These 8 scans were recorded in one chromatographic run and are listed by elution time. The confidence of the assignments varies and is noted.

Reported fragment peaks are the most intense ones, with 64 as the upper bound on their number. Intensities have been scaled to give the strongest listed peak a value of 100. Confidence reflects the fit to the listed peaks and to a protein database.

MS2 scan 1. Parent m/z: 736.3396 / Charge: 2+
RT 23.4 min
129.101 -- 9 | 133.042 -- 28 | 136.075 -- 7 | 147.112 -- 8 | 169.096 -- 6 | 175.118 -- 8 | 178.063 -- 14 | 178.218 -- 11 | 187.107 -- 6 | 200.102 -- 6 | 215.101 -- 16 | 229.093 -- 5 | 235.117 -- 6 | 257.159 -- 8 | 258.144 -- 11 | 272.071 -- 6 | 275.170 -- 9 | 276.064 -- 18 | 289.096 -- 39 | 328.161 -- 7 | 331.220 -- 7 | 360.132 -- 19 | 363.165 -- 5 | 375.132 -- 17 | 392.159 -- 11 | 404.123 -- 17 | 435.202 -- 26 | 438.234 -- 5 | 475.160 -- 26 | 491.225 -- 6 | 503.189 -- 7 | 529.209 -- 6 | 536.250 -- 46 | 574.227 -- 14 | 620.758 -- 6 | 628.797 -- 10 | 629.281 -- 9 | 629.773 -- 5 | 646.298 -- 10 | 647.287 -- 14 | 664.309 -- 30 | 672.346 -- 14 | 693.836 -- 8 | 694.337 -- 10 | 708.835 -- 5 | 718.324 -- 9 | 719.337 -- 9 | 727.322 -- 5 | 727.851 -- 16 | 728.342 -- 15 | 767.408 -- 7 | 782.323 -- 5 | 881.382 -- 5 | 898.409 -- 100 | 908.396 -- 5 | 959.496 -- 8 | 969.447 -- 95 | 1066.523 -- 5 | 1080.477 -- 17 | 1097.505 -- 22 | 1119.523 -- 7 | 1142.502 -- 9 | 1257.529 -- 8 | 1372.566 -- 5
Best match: NTHC[+57.0215]SSLPHYQK
Certainty: 90%
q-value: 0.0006 | From protein: Matrin-3 (MATR3, P43243) | Residues: 818-829 | Taxon: Homo sapiens | Precursor neutral mass: 1470.665 Da | Residues the ladder does not order: N1-T2, S5-L7, P8-H9
Annotated peaks:
129.101 -- 9 y1-H2O | 133.042 -- 28 imm(C(cam)) | 136.075 -- 7 imm(Y) | 147.112 -- 8 y1 | 169.096 -- 6 none | 175.118 -- 8 none | 178.063 -- 14 none | 178.218 -- 11 none | 187.107 -- 6 none | 200.102 -- 6 none | 215.101 -- 16 none | 229.093 -- 5 none | 235.117 -- 6 none | 257.159 -- 8 y2-H2O | 258.144 -- 11 y2-NH3 | 272.071 -- 6 none | 275.170 -- 9 y2 | 276.064 -- 18 none | 289.096 -- 39 none | 328.161 -- 7 none | 331.220 -- 7 none | 360.132 -- 19 none | 363.165 -- 5 none | 375.132 -- 17 none | 392.159 -- 11 b7-NH3++ | 404.123 -- 17 none | 435.202 -- 26 none | 438.234 -- 5 y3 | 475.160 -- 26 none | 491.225 -- 6 none | 503.189 -- 7 none | 529.209 -- 6 none | 536.250 -- 46 none | 574.227 -- 14 none | 620.758 -- 6 none | 628.797 -- 10 y10++ | 629.281 -- 9 none | 629.773 -- 5 none | 646.298 -- 10 none | 647.287 -- 14 none | 664.309 -- 30 none | 672.346 -- 14 y5 | 693.836 -- 8 none | 694.337 -- 10 none | 708.835 -- 5 none | 718.324 -- 9 none | 719.337 -- 9 none | 727.322 -- 5 precursor-H2O++ | 727.851 -- 16 none | 728.342 -- 15 none | 767.408 -- 7 none | 782.323 -- 5 b7-H2O | 881.382 -- 5 none | 898.409 -- 100 none | 908.396 -- 5 none | 959.496 -- 8 y8 | 969.447 -- 95 none | 1066.523 -- 5 none | 1080.477 -- 17 none | 1097.505 -- 22 none | 1119.523 -- 7 y9 | 1142.502 -- 9 none | 1257.529 -- 8 none | 1372.566 -- 5 none

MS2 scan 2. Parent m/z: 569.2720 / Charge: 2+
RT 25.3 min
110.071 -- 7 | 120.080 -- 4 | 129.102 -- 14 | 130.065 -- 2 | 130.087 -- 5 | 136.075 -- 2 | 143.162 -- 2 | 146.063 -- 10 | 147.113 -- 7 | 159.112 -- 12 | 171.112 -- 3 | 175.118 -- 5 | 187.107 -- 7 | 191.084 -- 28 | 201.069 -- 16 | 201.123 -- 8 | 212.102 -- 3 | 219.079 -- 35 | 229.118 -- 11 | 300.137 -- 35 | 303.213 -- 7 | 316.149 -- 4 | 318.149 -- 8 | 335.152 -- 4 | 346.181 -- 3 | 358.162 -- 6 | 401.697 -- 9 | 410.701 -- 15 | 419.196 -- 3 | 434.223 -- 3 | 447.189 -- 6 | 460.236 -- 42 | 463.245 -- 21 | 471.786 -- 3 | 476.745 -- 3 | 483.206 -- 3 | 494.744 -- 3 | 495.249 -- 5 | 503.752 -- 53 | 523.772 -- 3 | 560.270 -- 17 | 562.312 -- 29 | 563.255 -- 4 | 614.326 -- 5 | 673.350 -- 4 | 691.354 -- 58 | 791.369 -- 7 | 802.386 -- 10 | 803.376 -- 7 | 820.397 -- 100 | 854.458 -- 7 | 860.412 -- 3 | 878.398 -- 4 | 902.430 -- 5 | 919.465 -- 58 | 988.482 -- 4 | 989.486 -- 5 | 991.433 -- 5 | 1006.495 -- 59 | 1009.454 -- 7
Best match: MSVEEVC[+57.0215]RK
Certainty: 99%
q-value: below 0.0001 | From protein: Sodium/potassium-transporting ATPase subunit alpha-3 (ATP1A3, P13637) | Residues: 36-44 | Taxon: Homo sapiens | Precursor neutral mass: 1136.529 Da | Residues the ladder does not order: none
Annotated peaks:
110.071 -- 7 none | 120.080 -- 4 none | 129.102 -- 14 y1-H2O | 130.065 -- 2 none | 130.087 -- 5 y1-NH3 | 136.075 -- 2 none | 143.162 -- 2 none | 146.063 -- 10 none | 147.113 -- 7 y1 | 159.112 -- 12 int. SV-CO | 171.112 -- 3 none | 175.118 -- 5 none | 187.107 -- 7 int. SV | 191.084 -- 28 a2 | 201.069 -- 16 b2-H2O | 201.123 -- 8 int. VE-CO | 212.102 -- 3 none | 219.079 -- 35 b2 | 229.118 -- 11 int. VE | 300.137 -- 35 b3-H2O | 303.213 -- 7 y2 | 316.149 -- 4 int. SVE | 318.149 -- 8 b3 | 335.152 -- 4 none | 346.181 -- 3 y5++ | 358.162 -- 6 int. VEE | 401.697 -- 9 y6-H2O++ | 410.701 -- 15 y6++ | 419.196 -- 3 a4 | 434.223 -- 3 none | 447.189 -- 6 b4 | 460.236 -- 42 y7++ | 463.245 -- 21 y3 | 471.786 -- 3 none | 476.745 -- 3 none | 483.206 -- 3 none | 494.744 -- 3 y8-H2O++ | 495.249 -- 5 none | 503.752 -- 53 y8++ | 523.772 -- 3 none | 560.270 -- 17 precursor-H2O++ | 562.312 -- 29 y4 | 563.255 -- 4 none | 614.326 -- 5 none | 673.350 -- 4 y5-H2O | 691.354 -- 58 y5 | 791.369 -- 7 none | 802.386 -- 10 y6-H2O | 803.376 -- 7 y6-NH3 | 820.397 -- 100 y6 | 854.458 -- 7 none | 860.412 -- 3 none | 878.398 -- 4 none | 902.430 -- 5 none | 919.465 -- 58 y7 | 988.482 -- 4 y8-H2O | 989.486 -- 5 none | 991.433 -- 5 b8 | 1006.495 -- 59 y8 | 1009.454 -- 7 none

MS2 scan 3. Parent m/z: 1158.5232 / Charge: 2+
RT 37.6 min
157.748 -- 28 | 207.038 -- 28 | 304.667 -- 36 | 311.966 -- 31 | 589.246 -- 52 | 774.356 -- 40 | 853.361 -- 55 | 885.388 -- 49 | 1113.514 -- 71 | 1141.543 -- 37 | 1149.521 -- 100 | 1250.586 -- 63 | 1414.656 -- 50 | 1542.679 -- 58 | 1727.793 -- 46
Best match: KSEEDGKEYHFISTEEMTR
Certainty: 90%
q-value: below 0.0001 | From protein: 55 kDa erythrocyte membrane protein (MPP1, Q00013) | Residues: 323-341 | Taxon: Homo sapiens | Precursor neutral mass: 2315.032 Da | Residues the ladder does not order: K1-D5, G6-K7, E8-Y9, F11-I12, S13-R19
Annotated peaks:
157.748 -- 28 none | 207.038 -- 28 none | 304.667 -- 36 none | 311.966 -- 31 none | 589.246 -- 52 b5 | 774.356 -- 40 b7 | 853.361 -- 55 y7 | 885.388 -- 49 b8-H2O | 1113.514 -- 71 y9 | 1141.543 -- 37 none | 1149.521 -- 100 precursor-H2O++ | 1250.586 -- 63 y10 | 1414.656 -- 50 none | 1542.679 -- 58 y12 | 1727.793 -- 46 y14

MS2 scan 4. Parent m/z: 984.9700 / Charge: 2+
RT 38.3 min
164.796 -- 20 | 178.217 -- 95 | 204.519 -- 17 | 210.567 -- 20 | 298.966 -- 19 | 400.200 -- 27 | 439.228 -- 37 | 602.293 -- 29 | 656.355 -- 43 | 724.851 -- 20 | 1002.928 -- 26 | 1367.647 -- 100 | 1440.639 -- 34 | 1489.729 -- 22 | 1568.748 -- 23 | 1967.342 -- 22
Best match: TSLHYPESFNHPFHQK
Certainty: 60%
Not ruled out: something else (40%)
Precursor neutral mass: 1967.925 Da
Annotated peaks:
164.796 -- 20 none | 178.217 -- 95 none | 204.519 -- 17 none | 210.567 -- 20 none | 298.966 -- 19 none | 400.200 -- 27 none | 439.228 -- 37 b4 | 602.293 -- 29 b5 | 656.355 -- 43 y5 | 724.851 -- 20 none | 1002.928 -- 26 none | 1367.647 -- 100 y11 | 1440.639 -- 34 none | 1489.729 -- 22 none | 1568.748 -- 23 none | 1967.342 -- 22 none

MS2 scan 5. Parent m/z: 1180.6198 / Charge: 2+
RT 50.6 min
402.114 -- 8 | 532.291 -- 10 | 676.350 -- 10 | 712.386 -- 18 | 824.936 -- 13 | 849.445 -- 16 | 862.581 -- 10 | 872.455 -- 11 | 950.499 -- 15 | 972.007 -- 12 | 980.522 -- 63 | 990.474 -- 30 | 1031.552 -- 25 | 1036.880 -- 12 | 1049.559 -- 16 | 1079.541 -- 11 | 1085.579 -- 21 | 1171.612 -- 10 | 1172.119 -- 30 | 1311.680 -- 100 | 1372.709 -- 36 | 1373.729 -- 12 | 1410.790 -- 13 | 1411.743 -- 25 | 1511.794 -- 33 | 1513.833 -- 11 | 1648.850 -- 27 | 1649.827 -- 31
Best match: IATDPTIHTVPEGRPVNVC[+57.0215]VGK
Certainty: 90%
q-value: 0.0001 | From protein: Alpha-1,2-mannosyltransferase ALG9 (ALG9, Q9H6U8) | Residues: 449-470 | Taxon: Homo sapiens | Precursor neutral mass: 2359.225 Da | Residues the ladder does not order: I1-D4, P5-I7, P11-E12, G13-R14, P15-V16, N17-K22
Annotated peaks:
402.114 -- 8 none | 532.291 -- 10 none | 676.350 -- 10 y6 | 712.386 -- 18 b7 | 824.936 -- 13 y15++ | 849.445 -- 16 b8 | 862.581 -- 10 none | 872.455 -- 11 y8 | 950.499 -- 15 b9 | 972.007 -- 12 y18-NH3++ | 980.522 -- 63 y18++ | 990.474 -- 30 none | 1031.552 -- 25 b10-H2O | 1036.880 -- 12 none | 1049.559 -- 16 b10 | 1079.541 -- 11 y20-H2O++ | 1085.579 -- 21 y10 | 1171.612 -- 10 precursor-H2O++ | 1172.119 -- 30 precursor-NH3++ | 1311.680 -- 100 y12 | 1372.709 -- 36 none | 1373.729 -- 12 none | 1410.790 -- 13 none | 1411.743 -- 25 none | 1511.794 -- 33 y14 | 1513.833 -- 11 none | 1648.850 -- 27 y15 | 1649.827 -- 31 none

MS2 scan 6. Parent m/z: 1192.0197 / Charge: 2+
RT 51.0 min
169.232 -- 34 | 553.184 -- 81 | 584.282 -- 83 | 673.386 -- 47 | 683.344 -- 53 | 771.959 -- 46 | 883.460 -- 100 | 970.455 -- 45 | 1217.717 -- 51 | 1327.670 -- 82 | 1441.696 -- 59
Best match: [-17.0265]-QDDATGAGQDSENEVSLVSGHQR
Certainty: 60%
Not ruled out: something else (40%)
Precursor neutral mass: 2382.025 Da
Annotated peaks:
169.232 -- 34 none | 553.184 -- 81 b6-H2O | 584.282 -- 83 y5 | 673.386 -- 47 none | 683.344 -- 53 none | 771.959 -- 46 none | 883.460 -- 100 y8 | 970.455 -- 45 none | 1217.717 -- 51 none | 1327.670 -- 82 none | 1441.696 -- 59 y13

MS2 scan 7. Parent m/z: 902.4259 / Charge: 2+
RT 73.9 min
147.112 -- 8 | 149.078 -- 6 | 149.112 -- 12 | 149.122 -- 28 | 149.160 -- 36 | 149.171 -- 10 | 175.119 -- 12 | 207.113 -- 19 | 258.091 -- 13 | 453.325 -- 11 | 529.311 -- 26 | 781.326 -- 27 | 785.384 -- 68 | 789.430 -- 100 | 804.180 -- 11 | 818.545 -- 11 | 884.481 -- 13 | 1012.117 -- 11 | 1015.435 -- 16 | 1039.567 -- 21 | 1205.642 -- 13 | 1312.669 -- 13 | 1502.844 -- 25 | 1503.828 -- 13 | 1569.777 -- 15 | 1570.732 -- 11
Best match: SFPC[+57.0215]GSEHLPYPLGSR
Certainty: 90%
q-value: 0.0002 | From protein: Plexin-B2 (PLXNB2, O15031) | Residues: 361-376 | Taxon: Homo sapiens | Precursor neutral mass: 1802.837 Da | Residues the ladder does not order: S1-F2, P3-C4, G5-E7, H8-L9, P10-Y11, P12-S15
Annotated peaks:
147.112 -- 8 none | 149.078 -- 6 none | 149.112 -- 12 none | 149.122 -- 28 none | 149.160 -- 36 none | 149.171 -- 10 none | 175.119 -- 12 y1 | 207.113 -- 19 a2 | 258.091 -- 13 int. PC[+57.0215] | 453.325 -- 11 none | 529.311 -- 26 y5 | 781.326 -- 27 none | 785.384 -- 68 y14++ | 789.430 -- 100 y7 | 804.180 -- 11 none | 818.545 -- 11 none | 884.481 -- 13 none | 1012.117 -- 11 none | 1015.435 -- 16 b9 | 1039.567 -- 21 y9 | 1205.642 -- 13 none | 1312.669 -- 13 y12 | 1502.844 -- 25 none | 1503.828 -- 13 none | 1569.777 -- 15 none | 1570.732 -- 11 none

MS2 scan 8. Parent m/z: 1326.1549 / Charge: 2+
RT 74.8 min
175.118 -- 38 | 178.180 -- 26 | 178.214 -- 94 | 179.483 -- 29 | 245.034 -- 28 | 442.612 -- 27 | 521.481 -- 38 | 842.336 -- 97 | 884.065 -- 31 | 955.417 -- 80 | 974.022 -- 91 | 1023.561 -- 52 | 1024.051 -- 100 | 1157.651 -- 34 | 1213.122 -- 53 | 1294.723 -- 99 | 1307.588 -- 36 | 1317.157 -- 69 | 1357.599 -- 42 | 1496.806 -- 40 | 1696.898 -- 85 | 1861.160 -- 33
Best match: [-17.0265]-QDTYDVHLSLSDHGNKEQLTVIR
Certainty: 90%
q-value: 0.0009 | From protein: Cadherin-3 (CDH3, P22223) | Residues: 612-634 | Taxon: Homo sapiens | Precursor neutral mass: 2650.295 Da | Residues the ladder does not order: Q1-D2, T3-D5, S9-L10, S11-D12, G14-I22
Annotated peaks:
175.118 -- 38 y1 | 178.180 -- 26 none | 178.214 -- 94 none | 179.483 -- 29 none | 245.034 -- 28 none | 442.612 -- 27 none | 521.481 -- 38 none | 842.336 -- 97 b7 | 884.065 -- 31 none | 955.417 -- 80 b8 | 974.022 -- 91 y17++ | 1023.561 -- 52 y18++ | 1024.051 -- 100 none | 1157.651 -- 34 y10 | 1213.122 -- 53 y21++ | 1294.723 -- 99 y11 | 1307.588 -- 36 none | 1317.157 -- 69 precursor-H2O++ | 1357.599 -- 42 b12 | 1496.806 -- 40 y13 | 1696.898 -- 85 y15 | 1861.160 -- 33 none

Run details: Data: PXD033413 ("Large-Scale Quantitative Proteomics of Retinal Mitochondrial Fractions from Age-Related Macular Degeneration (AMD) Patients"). The biological material was derived from Homo sapiens. Protein cleavage by trypsin. The instrument was Orbitrap Fusion Lumos.